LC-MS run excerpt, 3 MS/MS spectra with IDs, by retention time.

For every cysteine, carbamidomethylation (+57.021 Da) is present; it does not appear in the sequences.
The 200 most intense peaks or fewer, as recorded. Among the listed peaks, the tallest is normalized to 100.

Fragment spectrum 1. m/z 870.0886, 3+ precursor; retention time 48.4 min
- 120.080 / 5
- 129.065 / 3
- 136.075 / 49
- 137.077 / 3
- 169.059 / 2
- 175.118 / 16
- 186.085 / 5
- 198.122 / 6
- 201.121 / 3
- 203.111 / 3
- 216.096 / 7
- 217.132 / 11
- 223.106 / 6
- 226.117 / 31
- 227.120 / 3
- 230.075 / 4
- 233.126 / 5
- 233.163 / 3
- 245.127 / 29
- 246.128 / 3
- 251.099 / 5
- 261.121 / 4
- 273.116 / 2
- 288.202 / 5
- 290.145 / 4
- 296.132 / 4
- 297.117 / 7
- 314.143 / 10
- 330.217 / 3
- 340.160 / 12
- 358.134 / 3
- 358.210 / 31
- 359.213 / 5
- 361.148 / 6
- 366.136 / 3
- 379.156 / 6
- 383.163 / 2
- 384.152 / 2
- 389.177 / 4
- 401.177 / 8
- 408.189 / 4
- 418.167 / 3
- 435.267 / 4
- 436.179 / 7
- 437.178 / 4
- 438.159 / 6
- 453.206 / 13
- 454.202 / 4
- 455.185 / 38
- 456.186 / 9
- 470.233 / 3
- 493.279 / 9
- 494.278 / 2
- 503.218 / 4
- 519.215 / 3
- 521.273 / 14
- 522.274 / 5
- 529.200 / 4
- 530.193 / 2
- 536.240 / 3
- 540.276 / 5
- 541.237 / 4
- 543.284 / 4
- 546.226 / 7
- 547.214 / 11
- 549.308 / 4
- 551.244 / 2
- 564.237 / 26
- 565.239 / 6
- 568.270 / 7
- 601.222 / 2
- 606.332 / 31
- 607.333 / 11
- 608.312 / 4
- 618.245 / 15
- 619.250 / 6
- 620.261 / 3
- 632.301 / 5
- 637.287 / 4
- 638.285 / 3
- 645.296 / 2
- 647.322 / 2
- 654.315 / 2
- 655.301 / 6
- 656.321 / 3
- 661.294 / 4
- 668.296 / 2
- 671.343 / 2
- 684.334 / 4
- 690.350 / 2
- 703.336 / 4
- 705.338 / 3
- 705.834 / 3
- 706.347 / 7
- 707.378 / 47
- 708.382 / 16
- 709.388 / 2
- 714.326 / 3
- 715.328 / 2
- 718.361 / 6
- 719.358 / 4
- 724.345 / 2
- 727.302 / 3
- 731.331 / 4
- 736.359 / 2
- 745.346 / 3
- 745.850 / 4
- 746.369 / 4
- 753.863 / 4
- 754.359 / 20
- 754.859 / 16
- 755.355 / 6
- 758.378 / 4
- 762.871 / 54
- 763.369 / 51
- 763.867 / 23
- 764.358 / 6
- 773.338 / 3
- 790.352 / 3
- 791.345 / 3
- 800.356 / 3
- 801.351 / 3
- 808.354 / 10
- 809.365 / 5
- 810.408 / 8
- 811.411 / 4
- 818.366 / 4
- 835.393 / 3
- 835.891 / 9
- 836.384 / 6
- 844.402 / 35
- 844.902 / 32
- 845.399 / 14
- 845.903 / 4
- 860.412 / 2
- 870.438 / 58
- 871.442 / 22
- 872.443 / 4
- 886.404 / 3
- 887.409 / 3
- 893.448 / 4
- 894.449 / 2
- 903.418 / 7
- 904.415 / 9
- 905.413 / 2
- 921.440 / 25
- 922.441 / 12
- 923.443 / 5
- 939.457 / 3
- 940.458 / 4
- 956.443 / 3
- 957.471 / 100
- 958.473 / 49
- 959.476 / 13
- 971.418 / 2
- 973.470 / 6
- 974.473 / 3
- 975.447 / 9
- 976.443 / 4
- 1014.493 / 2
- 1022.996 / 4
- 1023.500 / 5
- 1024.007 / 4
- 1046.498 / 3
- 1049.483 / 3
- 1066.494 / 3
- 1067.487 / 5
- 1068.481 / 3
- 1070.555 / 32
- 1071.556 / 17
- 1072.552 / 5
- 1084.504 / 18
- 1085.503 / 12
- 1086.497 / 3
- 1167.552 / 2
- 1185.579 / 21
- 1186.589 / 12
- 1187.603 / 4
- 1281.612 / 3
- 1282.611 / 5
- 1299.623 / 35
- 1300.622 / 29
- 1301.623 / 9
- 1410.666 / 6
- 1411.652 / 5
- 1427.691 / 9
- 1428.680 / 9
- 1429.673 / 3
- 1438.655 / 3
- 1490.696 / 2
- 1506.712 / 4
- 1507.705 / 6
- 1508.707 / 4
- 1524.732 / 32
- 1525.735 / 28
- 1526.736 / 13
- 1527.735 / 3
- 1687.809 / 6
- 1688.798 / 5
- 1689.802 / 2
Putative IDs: {"YSQGQPFIYPQNDLSYTGNFLR": "99%"}
Mods: none | Cleavages seen: 19 of 21 | Neutral mass: 2607.244 Da | Order taken from the database: Y1-S2, S15-Y16
Matched peaks: y1 = 175.12, y2 = 288.20, y3 = 435.27, y4 = 549.31, y5 = 606.33, y6 = 707.38, y8 = 957.47, y9 = 1070.56, y10 = 1185.58, y11 = 1299.62, y12 = 1427.69, y13 = 1524.73, y13++ = 762.87, y14 = 1687.81, y14++ = 844.40, y17++ = 1023.00, b2 = 251.10, b3 = 379.16, b4 = 436.18, b5 = 564.24, b6 = 661.29, b7 = 808.35, b8 = 921.44, b9 = 1084.50, y6-NH3 = 690.35, y8-H2O = 939.46, y8-H2O++ = 470.23, y11-H2O = 1281.61, y12-NH3 = 1410.67, y12-H2O++ = 705.34, y12-NH3++ = 705.83, y13-H2O = 1506.71, y13-NH3 = 1507.71, y13-H2O++ = 753.86, y13-NH3++ = 754.36, y14-H2O++ = 835.39, y14-NH3++ = 835.89, y17-NH3++ = 1014.49, b3-H2O = 361.15, b4-H2O = 418.17, b5-H2O = 546.23, b5-NH3 = 547.21, b7-H2O = 790.35, b8-NH3 = 904.42, b9-H2O = 1066.49, a2 = 223.11, a5 = 536.24, a8 = 893.45, QG internal = 186.09, QP-CO internal = 198.12, LS internal = 201.12, SQ internal = 216.10, PF-CO internal = 217.13, QP internal = 226.12, ND internal = 230.08, YP-CO internal = 233.13, PF internal = 245.13, YP internal = 261.12, SQG internal = 273.12, QGQ internal = 314.14, PQN internal = 340.16, QND internal = 358.13, PFI internal = 358.21, YPQ internal = 389.18, SQGQ internal = 401.18, PQND internal = 455.19, YPQN internal = 503.22, PFIY internal = 521.27, PQNDL internal = 568.27, PQNDLS internal = 655.30, imm. F = 120.08, imm. Y = 136.08, imm. Y isotope = 137.08, QP internal isotope = 227.12, PF internal isotope = 246.13, PFI internal isotope = 359.21, b4 isotope = 437.18, PQND internal isotope = 456.19, PFIY internal isotope = 522.27, b5 isotope = 565.24, y5 isotope = 607.33, y6 isotope = 708.38, y6 2nd isotope = 709.39, y13-NH3++ isotope = 754.86, y13-NH3++ 2nd isotope = 755.36, y13++ isotope = 763.37, y13++ 2nd isotope = 763.87, y14++ isotope = 844.90, y14++ 2nd isotope = 845.40, y14++ 3rd isotope = 845.90, a8 isotope = 894.45, b8-NH3 isotope = 905.41, b8 isotope = 922.44, b8 2nd isotope = 923.44, y8 isotope = 958.47, y8 2nd isotope = 959.48, y17++ isotope = 1023.50, y17++ 2nd isotope = 1024.01, y9 isotope = 1071.56, y9 2nd isotope = 1072.55, b9 isotope = 1085.50, b9 2nd isotope = 1086.50, y10 isotope = 1186.59, y11 isotope = 1300.62, y11 2nd isotope = 1301.62, y13-NH3 isotope = 1508.71, y13 isotope = 1525.74, y13 2nd isotope = 1526.74, y13 3rd isotope = 1527.74, y14 isotope = 1688.80, y14 2nd isotope = 1689.80

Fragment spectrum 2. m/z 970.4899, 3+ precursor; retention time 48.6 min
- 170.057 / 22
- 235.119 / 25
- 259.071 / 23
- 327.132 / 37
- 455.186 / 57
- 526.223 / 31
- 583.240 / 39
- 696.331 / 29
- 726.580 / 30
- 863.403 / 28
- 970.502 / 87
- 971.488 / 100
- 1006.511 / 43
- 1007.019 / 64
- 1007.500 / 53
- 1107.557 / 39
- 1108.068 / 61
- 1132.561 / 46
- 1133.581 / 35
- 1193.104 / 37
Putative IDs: {"[-17.0265]-QSQQAGIAMPQVAIYHAPDINAFATGAR": "90%"}
Mods: cyclisation to pyroglutamate on the N-terminus | Cleavages seen: 7 of 27 | Neutral mass: 2908.448 Da | Order taken from the database: Q1-Q3, A8-M9, P10-A17, P18-R28
Matched peaks: y11 = 1132.56, y19++ = 1006.51, y21++ = 1107.56, b3 = 327.13, b4 = 455.19, b5 = 526.22, b6 = 583.24, b7 = 696.33, y19++ isotope = 1007.02

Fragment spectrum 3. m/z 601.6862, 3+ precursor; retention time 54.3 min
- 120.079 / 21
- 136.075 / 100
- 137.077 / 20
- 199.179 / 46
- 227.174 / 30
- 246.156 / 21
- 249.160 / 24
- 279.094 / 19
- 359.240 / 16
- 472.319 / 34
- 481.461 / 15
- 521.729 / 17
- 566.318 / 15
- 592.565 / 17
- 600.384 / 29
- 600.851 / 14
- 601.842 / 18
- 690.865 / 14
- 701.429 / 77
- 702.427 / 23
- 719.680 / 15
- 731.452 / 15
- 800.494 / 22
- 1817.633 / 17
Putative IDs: {"ILILDYGSQVTQLIAR": "90%"}
Mods: none | Cleavages seen: 6 of 15 | Neutral mass: 1802.037 Da | Order taken from the database: I3-Q9, T11-Q12, A15-R16
Matched peaks: y2 = 246.16, y3 = 359.24, y4 = 472.32, y6 = 701.43, y7 = 800.49, b2 = 227.17, a2 = 199.18, DY internal = 279.09, imm. Y = 136.08, imm. Y isotope = 137.08, y6 isotope = 702.43

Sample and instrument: Protease for the digest: trypsin. Acquisition: HCD on Orbitrap Exploris 480.